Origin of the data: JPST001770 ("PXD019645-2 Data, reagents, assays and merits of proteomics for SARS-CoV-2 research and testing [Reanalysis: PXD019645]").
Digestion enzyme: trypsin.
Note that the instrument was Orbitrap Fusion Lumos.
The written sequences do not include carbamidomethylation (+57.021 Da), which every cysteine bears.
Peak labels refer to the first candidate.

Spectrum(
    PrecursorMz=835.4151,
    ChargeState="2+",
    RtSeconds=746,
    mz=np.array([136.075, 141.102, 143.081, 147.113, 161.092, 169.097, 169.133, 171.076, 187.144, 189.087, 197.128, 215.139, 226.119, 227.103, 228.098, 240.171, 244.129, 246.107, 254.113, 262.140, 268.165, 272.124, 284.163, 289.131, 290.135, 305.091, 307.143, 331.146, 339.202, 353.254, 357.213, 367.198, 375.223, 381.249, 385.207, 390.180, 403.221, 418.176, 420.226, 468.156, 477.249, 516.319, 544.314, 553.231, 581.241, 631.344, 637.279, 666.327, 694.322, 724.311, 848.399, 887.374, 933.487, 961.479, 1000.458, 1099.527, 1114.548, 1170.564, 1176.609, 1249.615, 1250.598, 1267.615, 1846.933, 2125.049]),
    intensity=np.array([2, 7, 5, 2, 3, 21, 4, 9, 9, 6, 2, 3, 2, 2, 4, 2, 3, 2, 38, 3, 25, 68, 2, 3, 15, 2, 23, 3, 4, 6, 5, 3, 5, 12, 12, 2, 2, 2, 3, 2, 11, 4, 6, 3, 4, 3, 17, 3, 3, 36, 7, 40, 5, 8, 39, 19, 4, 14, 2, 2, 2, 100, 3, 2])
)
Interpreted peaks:
136.075	immonium Y
141.102	int PA-CO
147.113	y1
161.092	a2
169.097	int PA
171.076	b2-H2O
187.144	int TL-CO
189.087	b2
197.128	int TL-H2O
215.139	int TL
262.140	a3
268.165	int PAV
272.124	b3-H2O
289.131	y2-H2O
290.135	b3
305.091	int SCG
307.143	y2
331.146	int CGI
375.223	a4
381.249	int LPAV
385.207	b4-H2O
403.221	b4
418.176	int SCGI
420.226	y3
468.156	int YSCG
477.249	y4
544.314	int PAVLY
631.344	int PAVLYS
637.279	y5
724.311	y6
887.374	y7
1000.458	y8
1099.527	y9
1170.564	y10
1249.615	y11-H2O
1250.598	b12
1267.615	y11
Best hit: TSTLPAVLYSCGICK
Reliability: 99%
Formula: C72H120N18O23S2; Calculated monoisotopic mass: 1668.8215 Da; Intensity explained: 80%; Bond coverage: 13 of 14; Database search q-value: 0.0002; Order not shown by the fragments: T1-S2